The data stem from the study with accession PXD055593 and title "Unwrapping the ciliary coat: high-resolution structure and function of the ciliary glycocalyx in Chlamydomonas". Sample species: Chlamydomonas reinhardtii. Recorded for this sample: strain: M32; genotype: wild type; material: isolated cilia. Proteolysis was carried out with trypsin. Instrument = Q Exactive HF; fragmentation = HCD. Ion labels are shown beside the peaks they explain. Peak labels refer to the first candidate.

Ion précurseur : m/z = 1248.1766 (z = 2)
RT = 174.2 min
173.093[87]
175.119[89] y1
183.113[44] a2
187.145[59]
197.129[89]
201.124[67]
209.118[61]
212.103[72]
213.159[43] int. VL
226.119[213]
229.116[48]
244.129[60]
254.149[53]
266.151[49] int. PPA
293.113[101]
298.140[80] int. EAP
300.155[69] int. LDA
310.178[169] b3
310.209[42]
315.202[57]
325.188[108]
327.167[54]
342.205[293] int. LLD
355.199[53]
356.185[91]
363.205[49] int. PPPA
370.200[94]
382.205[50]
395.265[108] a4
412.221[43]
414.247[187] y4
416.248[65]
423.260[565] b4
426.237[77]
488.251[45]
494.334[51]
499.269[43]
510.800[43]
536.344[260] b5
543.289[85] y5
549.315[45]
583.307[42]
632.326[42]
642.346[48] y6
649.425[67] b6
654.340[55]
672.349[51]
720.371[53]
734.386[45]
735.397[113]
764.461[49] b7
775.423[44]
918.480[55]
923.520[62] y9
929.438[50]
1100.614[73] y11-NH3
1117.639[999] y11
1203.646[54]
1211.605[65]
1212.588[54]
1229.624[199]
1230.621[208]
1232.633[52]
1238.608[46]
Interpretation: (pyro)-QVVLLLDALDEADPPPALVEAPAR
Estimated confidence: strong, 90%
Mods: cyclisation to pyroglutamate on the N-terminus
Mass error: +2.7 ppm
Matched intensity: 52%
Bonds covered: 11 of 23
Protein's organism: Chlamydomonas reinhardtii